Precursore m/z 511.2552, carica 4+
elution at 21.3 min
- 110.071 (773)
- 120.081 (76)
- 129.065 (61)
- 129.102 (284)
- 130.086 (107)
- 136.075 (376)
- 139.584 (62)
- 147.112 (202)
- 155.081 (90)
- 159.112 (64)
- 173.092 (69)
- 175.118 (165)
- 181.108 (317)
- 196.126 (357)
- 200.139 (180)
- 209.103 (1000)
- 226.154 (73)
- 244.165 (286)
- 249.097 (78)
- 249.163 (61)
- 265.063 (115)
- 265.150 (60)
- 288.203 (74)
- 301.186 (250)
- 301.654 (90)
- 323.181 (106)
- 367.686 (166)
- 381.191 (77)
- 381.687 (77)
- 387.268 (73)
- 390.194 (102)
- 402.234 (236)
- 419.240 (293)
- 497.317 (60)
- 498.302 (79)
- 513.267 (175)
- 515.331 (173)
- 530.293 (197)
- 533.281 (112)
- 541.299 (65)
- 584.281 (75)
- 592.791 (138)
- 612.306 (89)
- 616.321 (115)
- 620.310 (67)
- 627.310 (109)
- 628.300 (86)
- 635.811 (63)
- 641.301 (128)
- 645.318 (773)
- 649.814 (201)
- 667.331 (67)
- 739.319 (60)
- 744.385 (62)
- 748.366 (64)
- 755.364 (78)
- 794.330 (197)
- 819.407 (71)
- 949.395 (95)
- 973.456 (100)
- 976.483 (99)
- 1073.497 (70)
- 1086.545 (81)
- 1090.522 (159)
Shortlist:
1. HAPINSAQHLDNVDQTGPK	0.99
Formula: C86H136N28O30 | Monoisotopic mass: 2040.9977 Da | Share of listed intensity explained: 63% | Bond coverage: 15 of 18 | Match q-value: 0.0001 | Order not fixed by the main ion series: H1-A2, P3-I4, A7-Q8
Annotated peaks: 110.071 -> imm H | 129.102 -> y_1-H2O | 130.086 -> y_1-NH3 | 147.112 -> y_1 | 155.081 -> GP internal | 181.108 -> a_2 | 209.103 -> b_2 | 226.154 -> y_2-H2O | 244.165 -> y_2 | 301.186 -> y_3 | 301.654 -> b_6-H2O^2 | 402.234 -> y_4 | 419.240 -> b_4 | 513.267 -> y_5-NH3 | 530.293 -> y_5 | 533.281 -> b_5 | 584.281 -> b_11-NH3^2 | 592.791 -> b_11^2 | 612.306 -> y_11^2 | 620.310 -> b_6 | 627.310 -> y_6-H2O | 641.301 -> b_12-NH3^2 | 645.318 -> y_6 | 649.814 -> b_12^2 | 667.331 -> y_12-H2O^2 | 744.385 -> y_7 | 755.364 -> y_14^2 | 819.407 -> b_8 | 973.456 -> y_9 | 1086.545 -> y_10

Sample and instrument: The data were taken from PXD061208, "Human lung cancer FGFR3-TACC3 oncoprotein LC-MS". Sample species: Homo sapiens. Recorded for this sample: strain: A549; material: cell lysate immunoprecipitate; genotype: FGFR3 overexpression; extract: anti-FLAG immunoprecipitation. Proteins were digested with trypsin. Instrument used: Orbitrap Exploris 480. Fragmentation used: HCD.